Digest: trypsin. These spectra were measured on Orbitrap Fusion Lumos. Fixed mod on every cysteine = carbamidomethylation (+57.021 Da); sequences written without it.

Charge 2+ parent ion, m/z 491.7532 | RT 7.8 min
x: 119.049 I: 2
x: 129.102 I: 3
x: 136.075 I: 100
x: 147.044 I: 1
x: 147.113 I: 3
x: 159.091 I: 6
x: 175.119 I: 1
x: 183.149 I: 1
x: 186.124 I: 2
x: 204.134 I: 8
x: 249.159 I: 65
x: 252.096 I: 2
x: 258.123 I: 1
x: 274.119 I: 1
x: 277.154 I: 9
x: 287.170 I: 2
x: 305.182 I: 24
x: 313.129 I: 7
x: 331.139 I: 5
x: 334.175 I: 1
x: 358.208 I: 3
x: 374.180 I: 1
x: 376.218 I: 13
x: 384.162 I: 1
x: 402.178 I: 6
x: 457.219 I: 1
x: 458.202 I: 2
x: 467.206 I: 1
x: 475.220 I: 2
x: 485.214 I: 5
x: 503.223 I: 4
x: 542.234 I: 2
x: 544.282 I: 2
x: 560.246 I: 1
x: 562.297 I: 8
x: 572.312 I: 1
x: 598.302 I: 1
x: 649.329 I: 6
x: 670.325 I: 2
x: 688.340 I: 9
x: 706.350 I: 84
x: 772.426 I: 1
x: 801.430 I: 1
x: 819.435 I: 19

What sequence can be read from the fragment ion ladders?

The neutral mass of the precursor (m/z 491.7532, 2+) is 981.492 Da.

y series, C-terminal residue first, counted from water plus a proton (19.018):
y1 147.113: +128.095 = K
y2 204.134: +57.021 = G
y3 305.182: +101.048 = T
y4 376.218: +71.036 = A
y5 562.297: +186.079 = W
y6 649.329: +87.032 = S
y7 706.350: +57.021 = G
y8 819.435: +113.085 = L/I
Going from the last y ion to the whole peptide (MH+): 163.06 = Y

b series, N-terminal residue first, counted from a proton (1.007):
b2 277.154: +276.147 = perhaps L/I + Y (order unknown)
b3 334.175: +57.021 = G

Result: YLGSWATGK, 981.492 Da (calculated). Telling L from I takes more than these masses.

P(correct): 99%
Fragment assignments:
- 147.11: y1 +K
- 204.13: y2 +G
- 305.18: y3 +T
- 376.22: y4 +A
- 562.30: y5 +W
- 649.33: y6 +S
- 706.35: y7 +G
- 819.44: y8 +L
- 277.15: b2 +YL
- 334.18: b3 +G
- 129.10: y1-H2O
- 186.12: y2-H2O
- 287.17: y3-H2O
- 358.21: y4-H2O
- 544.28: y5-H2O
- 688.34: y7-H2O
- 801.43: y8-H2O
- 249.16: a2
- 258.12: internal-WA
- 274.12: internal-SW
- 313.13: internal-GSW-H2O
- 331.14: internal-GSW
- 402.18: internal-GSWA
- 136.08: immonium Y
- 159.09: immonium W